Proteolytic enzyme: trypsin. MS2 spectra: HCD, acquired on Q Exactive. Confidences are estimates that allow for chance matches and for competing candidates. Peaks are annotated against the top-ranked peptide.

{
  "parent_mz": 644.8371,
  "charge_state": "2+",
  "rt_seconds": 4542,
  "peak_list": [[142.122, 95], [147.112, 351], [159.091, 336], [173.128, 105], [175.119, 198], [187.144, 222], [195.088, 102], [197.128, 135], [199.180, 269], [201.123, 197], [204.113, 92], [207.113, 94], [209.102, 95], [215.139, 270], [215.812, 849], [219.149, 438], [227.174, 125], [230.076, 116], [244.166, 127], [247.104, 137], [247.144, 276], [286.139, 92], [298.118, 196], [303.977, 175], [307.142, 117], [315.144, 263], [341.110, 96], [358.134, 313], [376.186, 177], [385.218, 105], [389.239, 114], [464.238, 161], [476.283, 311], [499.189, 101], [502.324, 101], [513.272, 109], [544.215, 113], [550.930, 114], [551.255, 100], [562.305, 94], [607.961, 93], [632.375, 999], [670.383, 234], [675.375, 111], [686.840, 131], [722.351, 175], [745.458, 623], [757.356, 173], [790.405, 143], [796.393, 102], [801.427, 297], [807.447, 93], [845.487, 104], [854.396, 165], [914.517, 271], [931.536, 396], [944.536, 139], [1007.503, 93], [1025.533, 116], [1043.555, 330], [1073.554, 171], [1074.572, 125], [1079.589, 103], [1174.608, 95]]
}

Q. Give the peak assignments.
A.
175.12,y1
476.28,y4
632.38,y6
745.46,y7
931.54,y8
230.08,b2
358.13,b3
544.22,b4
914.52,y8-17
341.11,b3-17
159.09,W immonium

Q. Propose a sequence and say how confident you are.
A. DNQWLGVTLSR
Estimated confidence: near certain

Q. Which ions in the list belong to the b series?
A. b2, b3 and b4.